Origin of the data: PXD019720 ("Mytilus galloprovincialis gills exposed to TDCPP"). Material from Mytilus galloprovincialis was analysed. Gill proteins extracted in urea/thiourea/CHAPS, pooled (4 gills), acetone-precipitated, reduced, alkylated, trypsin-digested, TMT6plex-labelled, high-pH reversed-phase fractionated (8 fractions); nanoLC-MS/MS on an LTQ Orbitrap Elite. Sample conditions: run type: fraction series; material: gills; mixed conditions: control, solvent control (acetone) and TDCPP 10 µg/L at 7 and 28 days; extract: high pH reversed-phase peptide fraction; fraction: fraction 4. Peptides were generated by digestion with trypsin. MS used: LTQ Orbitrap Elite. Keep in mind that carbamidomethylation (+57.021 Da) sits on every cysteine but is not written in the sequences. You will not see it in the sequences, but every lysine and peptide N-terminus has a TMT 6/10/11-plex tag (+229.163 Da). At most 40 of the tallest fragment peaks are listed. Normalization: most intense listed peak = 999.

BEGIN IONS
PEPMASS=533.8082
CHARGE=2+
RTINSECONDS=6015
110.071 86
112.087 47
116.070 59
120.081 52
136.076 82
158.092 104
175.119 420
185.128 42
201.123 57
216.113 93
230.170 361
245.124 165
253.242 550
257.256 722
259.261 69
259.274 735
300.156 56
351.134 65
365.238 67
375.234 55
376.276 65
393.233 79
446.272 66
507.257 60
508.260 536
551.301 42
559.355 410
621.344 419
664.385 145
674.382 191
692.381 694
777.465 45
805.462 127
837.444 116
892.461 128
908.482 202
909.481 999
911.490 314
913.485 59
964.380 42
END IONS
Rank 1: YDLALSR
How sure: 99%
Mods: only the fixed ones
Formula: C45[13C]4H80N11[15N]O14
Source protein: Uncharacterized protein (MGAL_10B005902, A0A8B6GYD3)
Measured neutral mass: 1065.602 Da
What each peak is: y1 (175.119), y3 (375.234), y4 (446.272), y5 (559.355), y6 (674.382), b1 (393.233), b2 (508.260), b3 (621.344), b4 (692.381), b5 (805.462), y1-17 (158.092), y2-17 (245.124), a1 (365.238), a4 (664.385), a5 (777.465), internal DLA (300.156), immonium R-17 (112.087), immonium Y (136.076), whole tag (230.170)